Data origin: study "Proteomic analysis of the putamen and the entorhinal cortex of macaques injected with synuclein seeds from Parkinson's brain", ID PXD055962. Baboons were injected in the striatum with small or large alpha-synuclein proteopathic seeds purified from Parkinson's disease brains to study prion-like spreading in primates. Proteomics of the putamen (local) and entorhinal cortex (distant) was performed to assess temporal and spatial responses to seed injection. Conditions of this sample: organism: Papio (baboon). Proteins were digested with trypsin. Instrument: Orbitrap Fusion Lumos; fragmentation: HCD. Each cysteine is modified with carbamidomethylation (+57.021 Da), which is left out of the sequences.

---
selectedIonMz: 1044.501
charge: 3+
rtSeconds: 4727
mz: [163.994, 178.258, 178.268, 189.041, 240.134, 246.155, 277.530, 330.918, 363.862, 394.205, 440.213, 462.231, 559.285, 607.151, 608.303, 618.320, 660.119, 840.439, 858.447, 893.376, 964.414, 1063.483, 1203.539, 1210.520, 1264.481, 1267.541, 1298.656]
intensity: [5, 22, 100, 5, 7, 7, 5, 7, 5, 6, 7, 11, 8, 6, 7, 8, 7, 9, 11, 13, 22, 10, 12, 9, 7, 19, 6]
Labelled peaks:
246.155	y2
462.231	y4
618.320	y6
893.376	y8
964.414	y9
1063.483	y10
1210.520	y11
1267.541	y12
858.447	b8
1203.539	y12-64
840.439	b8-18
240.134	int. PAA
440.213	int. PVQD
559.285	int. PAAATF
608.303	int. PVQDPA
Leading candidate: WLPAAATFPVQDPASGAALGM(+15.99)VADCGVSEAR [90%]
Intensity explained: 47% | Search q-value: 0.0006